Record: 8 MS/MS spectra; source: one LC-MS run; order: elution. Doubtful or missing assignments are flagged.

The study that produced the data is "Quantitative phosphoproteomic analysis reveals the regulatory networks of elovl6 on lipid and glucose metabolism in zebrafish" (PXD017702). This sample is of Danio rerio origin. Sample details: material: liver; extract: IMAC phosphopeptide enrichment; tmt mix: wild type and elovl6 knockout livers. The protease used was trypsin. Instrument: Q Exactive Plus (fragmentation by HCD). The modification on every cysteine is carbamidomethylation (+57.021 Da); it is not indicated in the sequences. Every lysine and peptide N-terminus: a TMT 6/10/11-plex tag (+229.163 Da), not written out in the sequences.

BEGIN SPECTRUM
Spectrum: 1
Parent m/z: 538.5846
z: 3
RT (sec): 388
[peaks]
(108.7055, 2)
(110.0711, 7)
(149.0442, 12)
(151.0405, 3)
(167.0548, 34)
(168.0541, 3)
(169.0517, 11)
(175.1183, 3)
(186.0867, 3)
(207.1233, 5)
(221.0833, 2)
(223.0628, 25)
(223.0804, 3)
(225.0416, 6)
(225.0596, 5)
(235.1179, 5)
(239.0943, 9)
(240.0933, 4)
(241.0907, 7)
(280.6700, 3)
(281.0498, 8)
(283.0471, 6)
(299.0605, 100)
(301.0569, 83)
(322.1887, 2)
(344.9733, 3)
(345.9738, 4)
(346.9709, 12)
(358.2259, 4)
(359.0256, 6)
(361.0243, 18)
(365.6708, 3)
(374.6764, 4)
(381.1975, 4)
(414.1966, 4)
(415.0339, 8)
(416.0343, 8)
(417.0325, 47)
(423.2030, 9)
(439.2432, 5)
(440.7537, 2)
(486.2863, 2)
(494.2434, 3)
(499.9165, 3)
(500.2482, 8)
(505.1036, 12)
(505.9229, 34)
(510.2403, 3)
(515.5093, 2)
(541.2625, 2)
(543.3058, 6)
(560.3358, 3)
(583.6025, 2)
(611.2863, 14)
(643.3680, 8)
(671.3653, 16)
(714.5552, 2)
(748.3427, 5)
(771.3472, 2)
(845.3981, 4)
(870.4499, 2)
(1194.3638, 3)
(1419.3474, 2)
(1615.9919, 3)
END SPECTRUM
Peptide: QQGQPHTEHS(ph)R - fairly confident, 95%
Modified residues: phosphorylation on S10
Molecular formula: C60[13C]4H102N22[15N]O24P
Cleavages seen: 6 of 10
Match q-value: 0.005
Fragment assignments: 175.1183 y1+ +R, 240.0933 y3++ +HS(ph), 358.2259 b1+ +Q, 486.2863 b2+ +Q, 543.3058 b3+ +G, 671.3653 b4+ +Q, 381.1975 y3-H3PO4+, 510.2403 y4-H3PO4+, 611.2863 y5-H3PO4+, 748.3427 y6-H3PO4+, 374.6764 y6-H3PO4++, 845.3981 y7-H3PO4+, 423.2030 y7-H3PO4++, 643.3680 a4+, 505.9229 parent-H3PO4+++, 110.0711 Imm-H

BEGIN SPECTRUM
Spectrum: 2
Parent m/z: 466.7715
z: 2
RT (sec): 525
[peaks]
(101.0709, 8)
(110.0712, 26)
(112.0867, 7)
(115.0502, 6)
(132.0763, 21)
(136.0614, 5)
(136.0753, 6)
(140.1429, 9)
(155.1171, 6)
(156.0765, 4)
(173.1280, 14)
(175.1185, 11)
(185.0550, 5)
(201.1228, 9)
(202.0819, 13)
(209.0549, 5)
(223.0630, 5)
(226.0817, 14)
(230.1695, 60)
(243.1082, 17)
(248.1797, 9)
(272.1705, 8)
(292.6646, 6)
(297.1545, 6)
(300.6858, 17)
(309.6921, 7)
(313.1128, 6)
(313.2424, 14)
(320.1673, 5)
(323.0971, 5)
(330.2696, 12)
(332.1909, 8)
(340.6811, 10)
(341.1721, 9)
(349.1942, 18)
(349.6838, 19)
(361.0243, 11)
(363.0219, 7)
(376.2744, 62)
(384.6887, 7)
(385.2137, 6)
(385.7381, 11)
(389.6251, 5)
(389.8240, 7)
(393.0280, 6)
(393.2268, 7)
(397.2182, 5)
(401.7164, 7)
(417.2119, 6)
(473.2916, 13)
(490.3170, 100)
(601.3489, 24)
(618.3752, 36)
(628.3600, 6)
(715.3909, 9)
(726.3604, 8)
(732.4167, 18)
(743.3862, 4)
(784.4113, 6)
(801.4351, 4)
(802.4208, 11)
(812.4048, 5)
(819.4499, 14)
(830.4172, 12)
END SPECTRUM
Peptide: no peptide assigned

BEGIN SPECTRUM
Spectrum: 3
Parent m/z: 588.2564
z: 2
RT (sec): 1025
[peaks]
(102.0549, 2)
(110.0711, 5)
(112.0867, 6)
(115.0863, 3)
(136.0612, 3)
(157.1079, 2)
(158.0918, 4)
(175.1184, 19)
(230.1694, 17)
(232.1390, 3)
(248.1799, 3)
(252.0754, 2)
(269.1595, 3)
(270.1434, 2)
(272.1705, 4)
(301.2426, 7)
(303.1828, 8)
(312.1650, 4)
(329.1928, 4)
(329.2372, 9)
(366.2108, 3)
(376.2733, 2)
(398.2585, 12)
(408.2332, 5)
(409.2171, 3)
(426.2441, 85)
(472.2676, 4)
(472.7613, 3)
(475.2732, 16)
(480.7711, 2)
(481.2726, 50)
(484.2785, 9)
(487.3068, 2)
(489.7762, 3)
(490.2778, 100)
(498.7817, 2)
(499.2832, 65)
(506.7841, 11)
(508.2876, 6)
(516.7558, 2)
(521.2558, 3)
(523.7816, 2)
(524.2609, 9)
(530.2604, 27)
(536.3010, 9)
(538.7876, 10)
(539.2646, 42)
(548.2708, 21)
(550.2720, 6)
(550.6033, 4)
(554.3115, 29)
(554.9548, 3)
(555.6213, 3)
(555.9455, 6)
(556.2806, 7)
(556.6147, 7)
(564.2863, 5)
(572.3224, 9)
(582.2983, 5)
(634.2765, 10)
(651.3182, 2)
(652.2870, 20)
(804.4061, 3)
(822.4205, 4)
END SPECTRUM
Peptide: VS(ph)SS(ph)PPGR - fairly confident, 90%; alternatively VS(ph)S(ph)SPPGR - doubtful, 5%
Modified residues: phosphorylation on S2 and phosphorylation on S4
Molecular formula: C40[13C]4H77N12[15N]O20P2
Cleavages seen: 5 of 7
Taxon: Danio rerio
Fragment assignments for the first candidate: 175.1184 y1+ +R, 232.1390 y2+ +G, 329.1928 y3+ +P, 426.2441 y4+ +P, 329.2372 b1+ +V, 157.1079 y1-H2O+, 158.0918 y1-NH3+, 312.1650 y3-NH3+, 408.2332 y4-H2O+, 409.2171 y4-NH3+, 582.2983 y6-H3PO4+, 398.2585 b2-H3PO4+, 652.2870 b4-H3PO4+, 301.2426 a1+, 539.2646 parent-H3PO4++, 112.0867 Imm-R-NH3, 230.1694 cleaved tag

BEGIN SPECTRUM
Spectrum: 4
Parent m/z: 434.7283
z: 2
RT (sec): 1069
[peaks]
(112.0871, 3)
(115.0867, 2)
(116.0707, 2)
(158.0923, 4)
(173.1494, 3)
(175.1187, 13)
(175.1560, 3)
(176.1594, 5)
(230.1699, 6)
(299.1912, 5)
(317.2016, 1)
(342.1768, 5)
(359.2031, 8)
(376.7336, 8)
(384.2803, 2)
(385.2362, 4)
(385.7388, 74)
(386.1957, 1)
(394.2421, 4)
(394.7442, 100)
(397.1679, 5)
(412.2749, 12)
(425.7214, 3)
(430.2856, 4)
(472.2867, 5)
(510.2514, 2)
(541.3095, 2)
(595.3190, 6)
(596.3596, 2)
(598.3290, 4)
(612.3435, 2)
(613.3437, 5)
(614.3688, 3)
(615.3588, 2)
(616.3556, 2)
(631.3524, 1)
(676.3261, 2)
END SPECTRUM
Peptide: no peptide assigned

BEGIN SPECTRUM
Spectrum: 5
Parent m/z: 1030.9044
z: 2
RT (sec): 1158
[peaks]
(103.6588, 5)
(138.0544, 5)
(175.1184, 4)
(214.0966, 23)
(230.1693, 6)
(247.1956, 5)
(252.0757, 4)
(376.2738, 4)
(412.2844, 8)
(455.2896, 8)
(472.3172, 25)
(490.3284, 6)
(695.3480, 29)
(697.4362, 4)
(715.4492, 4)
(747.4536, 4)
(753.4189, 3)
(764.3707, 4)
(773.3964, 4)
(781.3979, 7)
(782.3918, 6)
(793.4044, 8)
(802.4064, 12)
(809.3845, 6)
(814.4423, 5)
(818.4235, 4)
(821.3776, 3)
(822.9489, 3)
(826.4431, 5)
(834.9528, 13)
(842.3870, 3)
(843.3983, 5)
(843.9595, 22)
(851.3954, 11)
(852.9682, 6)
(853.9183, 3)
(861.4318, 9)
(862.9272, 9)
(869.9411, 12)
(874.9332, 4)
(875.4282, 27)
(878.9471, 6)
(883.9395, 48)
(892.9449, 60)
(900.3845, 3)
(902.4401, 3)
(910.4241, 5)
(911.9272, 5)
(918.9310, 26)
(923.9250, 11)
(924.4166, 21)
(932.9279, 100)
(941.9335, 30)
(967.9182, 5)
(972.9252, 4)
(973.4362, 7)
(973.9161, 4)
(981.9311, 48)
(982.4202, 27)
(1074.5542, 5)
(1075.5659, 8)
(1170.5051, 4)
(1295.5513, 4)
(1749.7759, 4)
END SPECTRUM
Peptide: unknown

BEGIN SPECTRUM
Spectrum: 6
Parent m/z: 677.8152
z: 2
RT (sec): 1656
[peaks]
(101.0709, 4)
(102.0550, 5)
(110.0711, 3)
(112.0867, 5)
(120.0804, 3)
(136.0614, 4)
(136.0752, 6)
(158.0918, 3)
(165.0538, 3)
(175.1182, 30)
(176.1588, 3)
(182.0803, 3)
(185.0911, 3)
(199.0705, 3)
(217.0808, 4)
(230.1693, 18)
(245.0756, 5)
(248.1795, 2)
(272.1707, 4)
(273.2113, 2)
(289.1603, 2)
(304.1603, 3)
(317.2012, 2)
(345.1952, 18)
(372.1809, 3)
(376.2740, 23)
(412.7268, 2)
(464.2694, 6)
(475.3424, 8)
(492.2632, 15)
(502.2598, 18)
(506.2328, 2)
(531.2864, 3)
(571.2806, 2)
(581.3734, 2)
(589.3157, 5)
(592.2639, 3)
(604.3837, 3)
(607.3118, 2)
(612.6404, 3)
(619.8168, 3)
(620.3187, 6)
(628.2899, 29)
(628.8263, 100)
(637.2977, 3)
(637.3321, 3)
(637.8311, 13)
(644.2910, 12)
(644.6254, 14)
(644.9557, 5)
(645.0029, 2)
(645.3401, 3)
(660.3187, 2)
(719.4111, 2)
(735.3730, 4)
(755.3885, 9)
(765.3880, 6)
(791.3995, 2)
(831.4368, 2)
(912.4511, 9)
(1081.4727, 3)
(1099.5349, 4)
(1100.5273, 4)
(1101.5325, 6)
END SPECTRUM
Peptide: DFPPS(ph)PTER - fairly confident, 95%
Modified residues: phosphorylation on S5
Molecular formula: C54[13C]4H89N13[15N]O21P
Cleavages seen: 6 of 8
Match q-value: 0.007
Taxon: Danio rerio
Fragment assignments: 175.1182 y1+ +R, 304.1603 y2+ +E, 502.2598 y4+ +PT, 345.1952 b1+ +D, 492.2632 b2+ +F, 589.3157 b3+ +P, 158.0918 y1-NH3+, 571.2806 y5-H3PO4+, 765.3880 y7-H3PO4+, 912.4511 y8-H3PO4+, 755.3885 b5-H3PO4+, 317.2012 a1+, 464.2694 a2+, 628.8263 parent-H3PO4++, 102.0550 Imm-E, 112.0867 Imm-R-NH3, 120.0804 Imm-F, 230.1693 cleaved tag

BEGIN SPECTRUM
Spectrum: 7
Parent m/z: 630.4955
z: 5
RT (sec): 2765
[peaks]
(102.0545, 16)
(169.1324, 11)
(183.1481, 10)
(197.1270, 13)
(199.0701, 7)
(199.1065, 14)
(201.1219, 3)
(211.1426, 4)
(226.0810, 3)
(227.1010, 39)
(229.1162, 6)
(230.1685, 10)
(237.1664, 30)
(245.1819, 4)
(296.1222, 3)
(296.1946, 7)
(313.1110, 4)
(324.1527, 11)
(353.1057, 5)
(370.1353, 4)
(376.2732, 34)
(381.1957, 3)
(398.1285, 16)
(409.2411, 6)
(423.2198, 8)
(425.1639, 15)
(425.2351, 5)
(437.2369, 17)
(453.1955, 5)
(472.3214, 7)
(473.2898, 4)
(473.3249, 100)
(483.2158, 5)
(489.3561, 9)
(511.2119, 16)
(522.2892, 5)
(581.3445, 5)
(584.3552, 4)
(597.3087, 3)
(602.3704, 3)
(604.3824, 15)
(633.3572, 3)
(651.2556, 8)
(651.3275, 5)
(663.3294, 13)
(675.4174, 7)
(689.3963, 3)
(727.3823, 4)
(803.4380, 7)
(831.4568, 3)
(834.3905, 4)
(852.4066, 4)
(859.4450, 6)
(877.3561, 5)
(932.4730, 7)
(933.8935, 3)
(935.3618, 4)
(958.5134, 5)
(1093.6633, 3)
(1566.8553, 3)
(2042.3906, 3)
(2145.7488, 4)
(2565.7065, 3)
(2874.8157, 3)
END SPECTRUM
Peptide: unassigned

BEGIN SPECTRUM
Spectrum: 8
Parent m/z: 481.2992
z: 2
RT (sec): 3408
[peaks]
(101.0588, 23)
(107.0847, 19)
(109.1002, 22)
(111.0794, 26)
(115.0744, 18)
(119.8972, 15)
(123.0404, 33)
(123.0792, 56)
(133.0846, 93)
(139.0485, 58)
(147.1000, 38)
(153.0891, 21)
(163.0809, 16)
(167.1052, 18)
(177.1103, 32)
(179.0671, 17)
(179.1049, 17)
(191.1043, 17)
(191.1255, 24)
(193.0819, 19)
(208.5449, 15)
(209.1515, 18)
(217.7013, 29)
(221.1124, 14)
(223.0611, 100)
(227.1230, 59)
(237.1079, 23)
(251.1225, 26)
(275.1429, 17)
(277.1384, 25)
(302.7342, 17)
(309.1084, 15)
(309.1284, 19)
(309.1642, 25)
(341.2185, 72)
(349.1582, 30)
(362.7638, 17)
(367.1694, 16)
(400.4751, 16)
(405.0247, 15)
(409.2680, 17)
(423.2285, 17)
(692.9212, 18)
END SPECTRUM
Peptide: no reliable match